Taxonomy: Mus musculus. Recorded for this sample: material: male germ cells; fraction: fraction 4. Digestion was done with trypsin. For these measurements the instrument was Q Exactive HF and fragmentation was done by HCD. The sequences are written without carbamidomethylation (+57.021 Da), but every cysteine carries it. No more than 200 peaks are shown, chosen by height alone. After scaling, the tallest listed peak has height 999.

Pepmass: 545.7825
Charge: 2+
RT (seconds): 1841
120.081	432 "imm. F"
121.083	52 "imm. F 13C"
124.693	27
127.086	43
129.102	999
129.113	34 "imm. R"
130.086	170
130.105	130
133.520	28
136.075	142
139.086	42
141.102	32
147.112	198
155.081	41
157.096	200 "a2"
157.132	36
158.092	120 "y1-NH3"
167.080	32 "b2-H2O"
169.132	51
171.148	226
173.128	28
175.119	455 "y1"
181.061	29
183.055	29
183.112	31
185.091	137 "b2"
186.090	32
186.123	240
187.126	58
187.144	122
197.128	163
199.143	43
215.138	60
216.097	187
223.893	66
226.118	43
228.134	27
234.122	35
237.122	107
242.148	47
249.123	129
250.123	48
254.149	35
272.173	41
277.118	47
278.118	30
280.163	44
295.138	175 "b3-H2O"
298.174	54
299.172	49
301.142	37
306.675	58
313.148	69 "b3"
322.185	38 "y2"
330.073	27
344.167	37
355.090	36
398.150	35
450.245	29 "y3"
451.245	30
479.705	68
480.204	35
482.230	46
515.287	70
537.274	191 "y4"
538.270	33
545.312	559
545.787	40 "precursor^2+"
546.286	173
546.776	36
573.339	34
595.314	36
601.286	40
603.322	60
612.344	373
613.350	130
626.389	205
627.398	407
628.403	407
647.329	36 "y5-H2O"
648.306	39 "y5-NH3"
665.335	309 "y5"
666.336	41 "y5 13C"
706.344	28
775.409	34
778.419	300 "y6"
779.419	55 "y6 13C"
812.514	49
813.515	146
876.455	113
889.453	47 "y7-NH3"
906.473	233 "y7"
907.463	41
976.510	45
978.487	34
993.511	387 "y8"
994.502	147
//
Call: PSQLQSQFR - 0.99
Formula: C47H75N15O15 | Theoretical neutral mass: 1089.5567 Da | Mass error: -5.7 ppm | Matched intensity: 31% | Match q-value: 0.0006 | Precursor neutral mass: 1089.550 Da | Residues the ladder does not order: none